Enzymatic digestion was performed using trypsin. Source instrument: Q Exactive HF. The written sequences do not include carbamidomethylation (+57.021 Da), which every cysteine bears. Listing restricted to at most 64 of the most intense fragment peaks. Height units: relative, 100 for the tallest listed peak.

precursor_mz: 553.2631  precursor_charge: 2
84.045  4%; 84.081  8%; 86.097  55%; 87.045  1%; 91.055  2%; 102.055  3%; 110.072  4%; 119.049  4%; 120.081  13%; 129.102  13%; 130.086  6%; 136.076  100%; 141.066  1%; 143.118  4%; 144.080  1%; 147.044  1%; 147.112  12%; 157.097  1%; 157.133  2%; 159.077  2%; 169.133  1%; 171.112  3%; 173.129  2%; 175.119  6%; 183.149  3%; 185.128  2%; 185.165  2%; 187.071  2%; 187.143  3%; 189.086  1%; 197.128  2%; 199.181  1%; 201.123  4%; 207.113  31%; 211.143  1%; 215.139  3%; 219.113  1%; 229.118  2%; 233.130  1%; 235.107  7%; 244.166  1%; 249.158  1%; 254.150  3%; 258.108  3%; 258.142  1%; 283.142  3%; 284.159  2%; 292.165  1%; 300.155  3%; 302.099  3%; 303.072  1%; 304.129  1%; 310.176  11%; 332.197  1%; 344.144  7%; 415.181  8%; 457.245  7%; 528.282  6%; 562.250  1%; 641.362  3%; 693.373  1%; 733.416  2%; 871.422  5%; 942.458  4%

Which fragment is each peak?
| m/z | ion |
|---|---|
| 84.081 | imm. K-NH3 |
| 86.097 | imm. L/I |
| 120.081 | imm. F |
| 129.102 | y1-H2O+ |
| 130.086 | y1-NH3+ |
| 136.076 | imm. Y |
| 147.112 | y1+ |
| 157.133 | int IA-CO |
| 159.077 | int AD-CO |
| 185.128 | int IA |
| 187.071 | int AD |
| 201.123 | int DI-CO |
| 207.113 | a2+ |
| 219.113 | int AF |
| 229.118 | int DI |
| 235.107 | b2+ |
| 292.165 | y2-H2O+ |
| 300.155 | int DIA |
| 302.099 | int ADD |
| 310.176 | y2+ |
| 332.197 | int IAF |
| 344.144 | int DDI |
| 415.181 | int ADDI |
| 457.245 | y3+ |
| 528.282 | y4+ |
| 641.362 | y5+ |
| 871.422 | y7+ |
| 942.458 | y8+ |

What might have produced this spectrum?
YADDIAFYK
Probability: 99%

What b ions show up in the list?
b2.

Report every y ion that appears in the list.
y1, y2, y3, y4, y5, y7 and y8.

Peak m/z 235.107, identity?
The annotation at m/z 235.107 is b2+, which stands for the first 2 residues (YA), charge 1+.